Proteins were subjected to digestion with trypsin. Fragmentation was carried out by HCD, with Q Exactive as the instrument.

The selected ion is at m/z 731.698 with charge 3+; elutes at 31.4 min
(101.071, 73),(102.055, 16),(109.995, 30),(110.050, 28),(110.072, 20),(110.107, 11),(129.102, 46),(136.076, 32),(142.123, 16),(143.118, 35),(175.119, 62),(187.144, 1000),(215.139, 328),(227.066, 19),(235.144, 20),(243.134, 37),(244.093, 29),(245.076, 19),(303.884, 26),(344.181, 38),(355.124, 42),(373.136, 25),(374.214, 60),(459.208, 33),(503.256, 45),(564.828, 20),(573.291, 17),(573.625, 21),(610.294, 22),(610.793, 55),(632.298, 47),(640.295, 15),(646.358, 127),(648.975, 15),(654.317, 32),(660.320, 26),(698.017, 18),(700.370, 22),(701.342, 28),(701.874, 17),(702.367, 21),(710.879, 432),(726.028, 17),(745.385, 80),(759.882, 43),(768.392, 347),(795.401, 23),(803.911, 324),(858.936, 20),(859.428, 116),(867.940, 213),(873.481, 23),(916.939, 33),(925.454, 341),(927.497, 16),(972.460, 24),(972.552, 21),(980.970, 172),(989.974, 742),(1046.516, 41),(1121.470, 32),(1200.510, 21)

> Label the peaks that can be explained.
175.119 (y1 +R), 374.214 (y3 +AQ), 503.256 (y4 +E), 632.298 (y5 +E), 745.385 (y6 +L), 873.481 (y7 +K), 972.552 (y8 +V), 564.828 (y9²⁺ +R), 646.358 (y10²⁺ +Y), 710.879 (y11²⁺ +E), 768.392 (y12²⁺ +N(deam)), 803.911 (y13²⁺ +A), 867.940 (y14²⁺ +Q), 925.454 (y15²⁺ +D), 989.974 (y16²⁺ +E), 660.320 (y16³⁺), 1046.516 (y17²⁺ +L), 698.017 (y17³⁺), 215.139 (b2 +TL), 344.181 (b3 +E), 459.208 (b4 +D), 701.874 (y11-H2O²⁺), 702.367 (y11-NH3²⁺), 759.882 (y12-NH3²⁺), 795.401 (y13-NH3²⁺), 858.936 (y14-H2O²⁺), 859.428 (y14-NH3²⁺), 916.939 (y15-NH3²⁺), 980.970 (y16-H2O²⁺), 640.295 (b6-H2O), 187.144 (a2), 726.028 (prec-NH3³⁺), 227.066 (internal ED-H2O), 243.134 (internal LE), 244.093 (internal DQ), 245.076 (internal ED), 355.124 (internal EDQ-H2O), 373.136 (internal EDQ), 101.071 (immonium Q), 102.055 (immonium E), 136.076 (immonium Y)

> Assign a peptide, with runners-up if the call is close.
#1 TLEDQAN(deam)EYRVKLEEAQR [confident]